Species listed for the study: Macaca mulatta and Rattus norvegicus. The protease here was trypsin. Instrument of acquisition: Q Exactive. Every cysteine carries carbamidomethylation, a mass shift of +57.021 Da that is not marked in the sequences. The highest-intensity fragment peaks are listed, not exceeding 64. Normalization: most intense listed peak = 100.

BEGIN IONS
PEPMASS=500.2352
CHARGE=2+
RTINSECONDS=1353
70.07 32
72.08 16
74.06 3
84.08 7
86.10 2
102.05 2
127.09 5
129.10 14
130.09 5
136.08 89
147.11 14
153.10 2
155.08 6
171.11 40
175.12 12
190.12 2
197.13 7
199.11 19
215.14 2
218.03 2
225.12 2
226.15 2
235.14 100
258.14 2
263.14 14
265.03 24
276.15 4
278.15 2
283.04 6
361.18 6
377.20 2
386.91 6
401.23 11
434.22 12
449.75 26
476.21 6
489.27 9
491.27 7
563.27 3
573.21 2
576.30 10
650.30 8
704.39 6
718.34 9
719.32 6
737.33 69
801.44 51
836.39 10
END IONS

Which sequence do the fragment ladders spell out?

Precursor m/z 500.2352 at 2+ works out to 998.456 Da neutral mass.

y series, read from the C-terminus, starting from water plus a proton (19.018):
y1 147.11: +128.09 = K
y2 276.15: +129.04 = E
y3 377.20: +101.05 = T
y4 434.22: +57.02 = G
y5 563.27: +129.05 = E
y6 650.30: +87.03 = S
y7 737.33: +87.03 = S
y8 836.39: +99.06 = V
The whole peptide (MH+) lies 163.07 above the last y ion, matching Y

YVSSEGTEK is the matched peptide, and its calculated mass is 998.456 Da.

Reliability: near certain
Fragment annotation: V immonium (72.08) | T immonium (74.06) | K-NH3 immonium (84.08) | E immonium (102.05) | y1-H2O (129.10) | y1-NH3 (130.09) | Y immonium (136.08) | y1 (147.11) | a2 (235.14) | y2-H2O (258.14) | b2 (263.14) | y2 (276.15) | y3 (377.20) | y4 (434.22) | y5 (563.27) | y6 (650.30) | y7-H2O (719.32) | y7 (737.33) | y8 (836.39)